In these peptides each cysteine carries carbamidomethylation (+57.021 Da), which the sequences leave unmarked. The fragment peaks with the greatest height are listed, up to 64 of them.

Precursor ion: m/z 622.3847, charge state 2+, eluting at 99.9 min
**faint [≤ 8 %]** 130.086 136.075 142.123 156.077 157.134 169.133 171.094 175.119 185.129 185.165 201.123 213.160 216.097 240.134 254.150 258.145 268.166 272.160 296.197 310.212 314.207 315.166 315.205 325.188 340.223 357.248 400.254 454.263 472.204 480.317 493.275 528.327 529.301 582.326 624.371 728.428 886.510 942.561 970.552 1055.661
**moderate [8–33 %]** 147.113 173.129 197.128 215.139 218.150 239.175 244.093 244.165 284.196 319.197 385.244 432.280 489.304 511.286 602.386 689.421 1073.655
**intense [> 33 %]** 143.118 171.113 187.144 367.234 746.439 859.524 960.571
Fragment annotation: 147.11 is y1 +K, 218.15 is y2 +A, 319.20 is y3 +T, 432.28 is y4 +L, 489.30 is y5 +G, 602.39 is y6 +I, 689.42 is y7 +S, 746.44 is y8 +G, 859.52 is y9 +I, 960.57 is y10 +T, 1073.66 is y11 +L, 171.11 is b2 +AV, 284.20 is b3 +L, 385.24 is b4 +T, 130.09 is y1-NH3, 201.12 is y2-NH3, 728.43 is y8-H2O, 942.56 is y10-H2O, 528.33 is y11-H2O(2+), 367.23 is b4-H2O, 480.32 is b5-H2O, 624.37 is b7-H2O, 143.12 is a2, 357.25 is a4, 185.17 is internal-VL-CO, 187.14 is internal-LT-CO, 197.13 is internal-LT-H2O, 213.16 is internal-VL, 215.14 is internal-LT, 240.13 is internal-IGS-H2O, 254.15 is internal-TIG-H2O, 258.15 is internal-IGS, 272.16 is internal-TIG, 296.20 is internal-VLT-H2O, 314.21 is internal-VLT, 315.17 is internal-GSIG
Proposed peptides: {"AVLTIGSIGLTAK": "99%"}
Elemental formula: C56H102N14O17
Theoretical neutral mass: 1242.7547 Da
Precursor mass error: +0.1 ppm
Bonds covered: 11 of 12
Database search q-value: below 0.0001
Order not fixed by the main ion series: A1-V2

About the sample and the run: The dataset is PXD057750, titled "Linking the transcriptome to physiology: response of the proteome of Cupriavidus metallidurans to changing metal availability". Derived from Cupriavidus metallidurans CH34. Sample conditions: medium: Tris-buffered mineral salt medium with sodium gluconate. Digestion was done with trypsin. Tandem mass spectra were obtained on Orbitrap Exploris 480 by means of HCD fragmentation.